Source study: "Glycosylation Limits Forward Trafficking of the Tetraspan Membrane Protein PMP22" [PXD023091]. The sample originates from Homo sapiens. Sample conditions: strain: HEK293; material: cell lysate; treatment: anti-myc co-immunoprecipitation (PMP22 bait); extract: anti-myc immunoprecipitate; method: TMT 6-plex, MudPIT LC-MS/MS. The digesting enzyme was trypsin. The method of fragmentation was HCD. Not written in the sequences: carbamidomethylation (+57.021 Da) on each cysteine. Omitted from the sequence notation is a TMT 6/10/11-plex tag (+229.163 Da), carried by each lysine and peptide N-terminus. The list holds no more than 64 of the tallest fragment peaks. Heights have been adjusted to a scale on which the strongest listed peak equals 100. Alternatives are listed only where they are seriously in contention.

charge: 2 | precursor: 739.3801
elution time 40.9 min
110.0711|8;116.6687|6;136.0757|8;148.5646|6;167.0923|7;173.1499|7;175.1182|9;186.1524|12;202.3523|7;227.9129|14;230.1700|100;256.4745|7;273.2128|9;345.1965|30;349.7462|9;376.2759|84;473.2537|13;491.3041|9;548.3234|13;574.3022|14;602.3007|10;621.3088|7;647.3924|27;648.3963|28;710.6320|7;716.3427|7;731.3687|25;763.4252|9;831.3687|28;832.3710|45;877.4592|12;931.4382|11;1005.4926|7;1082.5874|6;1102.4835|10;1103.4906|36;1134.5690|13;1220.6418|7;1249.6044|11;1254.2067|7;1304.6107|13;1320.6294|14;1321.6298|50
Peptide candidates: {"DQENDVGDK": 0.99}
PTMs: only the fixed ones
Calculated mass: 1476.7462 Da
Precursor mass error: -0.4 ppm
Share of listed intensity explained: 45%
Bond coverage: 8 of 8
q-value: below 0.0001
Protein: G patch domain-containing protein 1 (GPATCH1, Q9BRR8)
Taxon: Homo sapiens
Neutral mass: 1476.746 Da
What each peak is: 230.1700 tag ion; 376.2759 y1; 345.1965 b1; 831.3687 b5; 647.3924 y4; 574.3022 a3; 473.2537 b2; 548.3234 y3; 602.3007 b3; 1102.4835 b8; 491.3041 y2; 716.3427 b4